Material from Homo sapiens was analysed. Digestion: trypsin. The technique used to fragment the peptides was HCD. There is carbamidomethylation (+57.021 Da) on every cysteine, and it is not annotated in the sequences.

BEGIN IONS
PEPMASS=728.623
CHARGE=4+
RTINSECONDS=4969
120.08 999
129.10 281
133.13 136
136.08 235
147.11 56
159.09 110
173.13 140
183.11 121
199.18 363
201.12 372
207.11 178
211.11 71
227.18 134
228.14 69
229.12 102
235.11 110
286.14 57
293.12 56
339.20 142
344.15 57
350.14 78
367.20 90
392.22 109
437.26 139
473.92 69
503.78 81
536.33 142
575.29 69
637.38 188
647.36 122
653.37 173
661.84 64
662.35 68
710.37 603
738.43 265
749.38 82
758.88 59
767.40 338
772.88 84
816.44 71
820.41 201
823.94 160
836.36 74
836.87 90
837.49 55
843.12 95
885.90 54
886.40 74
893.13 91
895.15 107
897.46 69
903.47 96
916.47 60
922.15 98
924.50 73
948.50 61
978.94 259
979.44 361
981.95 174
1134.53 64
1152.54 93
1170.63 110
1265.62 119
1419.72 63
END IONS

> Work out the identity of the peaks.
[(147.11, "y(1) +K"), (392.22, "y(4) +GST"), (749.38, "y(7) +ELD"), (820.41, "y(8) +A"), (948.50, "y(9) +K"), (661.84, "y(13)^2"), (710.37, "y(14)^2 +P"), (473.92, "y(14)^3"), (767.40, "y(15)^2 +N"), (823.94, "y(16)^2 +I"), (893.13, "y(25)^3"), (922.15, "y(26)^3 +S"), (235.11, "b(2) +FS"), (350.14, "b(3) +D"), (1152.54, "b(10)"), (1265.62, "b(11) +L"), (129.10, "y(1)-H2O"), (758.88, "y(15)-NH3^2"), (1134.53, "b(10)-H2O"), (207.11, "a(2)"), (173.13, "internal-SL-CO"), (183.11, "internal-SL-H2O"), (199.18, "internal-LI-CO"), (201.12, "internal-SL"), (227.18, "internal-LI"), (228.14, "internal-IN"), (229.12, "internal-DL"), (286.14, "internal-LDG"), (344.15, "internal-DLD"), (120.08, "immonium F"), (662.35, "y(13)^2 13C")]

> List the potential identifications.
{"FSDLDLKDMSLINPSSSLKAELDGSTK": 0.99}

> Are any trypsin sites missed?
The chain stayed uncut after K7 and K19, which makes 2.